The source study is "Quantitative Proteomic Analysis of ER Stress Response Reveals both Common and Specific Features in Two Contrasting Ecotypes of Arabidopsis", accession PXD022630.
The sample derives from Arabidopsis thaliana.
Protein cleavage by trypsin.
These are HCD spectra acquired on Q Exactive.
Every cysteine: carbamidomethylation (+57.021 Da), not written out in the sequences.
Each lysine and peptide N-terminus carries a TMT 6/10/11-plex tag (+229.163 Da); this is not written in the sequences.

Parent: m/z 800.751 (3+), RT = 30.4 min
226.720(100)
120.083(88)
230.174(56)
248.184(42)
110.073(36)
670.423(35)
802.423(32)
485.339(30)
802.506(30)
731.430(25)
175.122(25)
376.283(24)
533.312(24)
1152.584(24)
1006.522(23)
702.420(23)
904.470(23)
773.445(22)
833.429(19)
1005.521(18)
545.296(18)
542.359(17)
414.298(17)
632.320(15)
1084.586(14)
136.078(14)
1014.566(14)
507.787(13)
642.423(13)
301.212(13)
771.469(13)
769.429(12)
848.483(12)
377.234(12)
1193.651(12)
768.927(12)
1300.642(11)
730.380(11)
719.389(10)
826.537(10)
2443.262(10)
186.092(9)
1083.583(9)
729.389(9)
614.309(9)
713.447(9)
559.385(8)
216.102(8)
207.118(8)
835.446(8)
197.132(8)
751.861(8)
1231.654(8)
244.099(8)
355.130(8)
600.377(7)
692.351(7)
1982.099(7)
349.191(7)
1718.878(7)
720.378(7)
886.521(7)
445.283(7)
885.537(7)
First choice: ALAGQTNESFFTANADALSSR (99%)
Elemental formula: C100[13C]4H163N28[15N]O36 | Share of listed intensity explained: 41% | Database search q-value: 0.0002 | Precursor neutral mass: 2399.231 Da | Residues whose order the peaks leave open: N7-E8, S9-F10, A15-D16, A17-L18
Identified fragments: immonium F 120.083; y1 175.122; cleaved tag 230.174; b1 301.212; y3 349.191; b2 414.298; b3 485.339; y5 533.312; b4 542.359; a5 642.423; b5 670.423; y7 719.389; b6 771.469; y8 833.429; y9 904.470; y10 1005.521; b8 1014.566; b9-18 1083.583; b9-17 1084.586; y11 1152.584; b10-17 1231.654